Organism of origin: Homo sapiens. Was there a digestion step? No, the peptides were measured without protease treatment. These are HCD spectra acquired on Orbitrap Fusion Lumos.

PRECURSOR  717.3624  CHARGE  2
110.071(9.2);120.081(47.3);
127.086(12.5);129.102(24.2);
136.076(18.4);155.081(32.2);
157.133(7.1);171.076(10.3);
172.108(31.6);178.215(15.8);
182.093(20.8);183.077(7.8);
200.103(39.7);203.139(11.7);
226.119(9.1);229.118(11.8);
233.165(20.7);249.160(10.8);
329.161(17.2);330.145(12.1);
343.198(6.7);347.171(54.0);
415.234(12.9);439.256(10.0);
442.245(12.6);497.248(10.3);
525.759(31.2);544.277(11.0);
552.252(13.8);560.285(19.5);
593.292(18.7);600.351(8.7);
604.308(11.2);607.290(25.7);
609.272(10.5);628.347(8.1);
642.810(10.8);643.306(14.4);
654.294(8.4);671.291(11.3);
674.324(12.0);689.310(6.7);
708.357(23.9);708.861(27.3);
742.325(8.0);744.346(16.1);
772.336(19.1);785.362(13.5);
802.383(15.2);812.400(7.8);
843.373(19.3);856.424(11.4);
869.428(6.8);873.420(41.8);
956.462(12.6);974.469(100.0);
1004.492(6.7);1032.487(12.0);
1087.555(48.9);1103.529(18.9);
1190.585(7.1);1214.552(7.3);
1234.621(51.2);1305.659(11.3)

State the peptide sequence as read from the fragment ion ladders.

Precursor: m/z 717.3624; charge: 2+; neutral mass: 1432.710 Da.

We read the y series from the C-terminus, starting from water plus a proton (19.018):
y2 203.139: +184.121 = a mass that would fit A + L/I
y? 560.285: +357.146 = residues not identified by this step
y? 674.324: +114.039 = N
y? 802.383: +128.059 = Q
y? 873.420: +71.037 = A
y? 974.469: +101.049 = T
y? 1087.555: +113.086 = L/I
y? 1234.621: +147.066 = F
y? 1305.659: +71.038 = A
Taking the last y ion from MH+ leaves 128.06 = Q

b ions: N-terminus first, starting mass one proton (1.007):
b2 200.103: +199.096 = a mass that would fit A + Q
b3 347.171: +147.068 = F

The steps fix QAFLTAQN[gap 357.146][gap 184.121], where a mass stands for residues that they leave open. L stands for leucine or isoleucine, which have the same mass.

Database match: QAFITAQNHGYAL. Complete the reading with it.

357.146: HGY, 357.144 by calculation
184.121: AL, 184.121 by calculation
The whole peptide comes to 1432.710 Da, against 1432.710 measured.

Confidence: secure
Peak assignments:
974.469 → y9
347.171 → b3
1234.621 → y11
1087.555 → y10
120.081 → immonium F
873.420 → y8
200.103 → b2
172.108 → a2
525.759 → b10-H2O 2+
708.861 → precursor-H2O 2+ M+1
607.290 → b11-H2O 2+
708.357 → precursor-H2O 2+
182.093 → b2-H2O
560.285 → y5
136.076 → immonium Y
329.161 → b3-H2O
802.383 → y7
643.306 → b12-NH3 2+
785.362 → y7-NH3
442.245 → b4-H2O
956.462 → y9-H2O
330.145 → b3-NH3
674.324 → y6
203.139 → y2
856.424 → b8-H2O
1305.659 → y12
544.277 → y10 2+
642.810 → b12-H2O 2+
497.248 → b9-H2O 2+
110.071 → immonium H
183.077 → b2-NH3
1214.552 → b11-NH3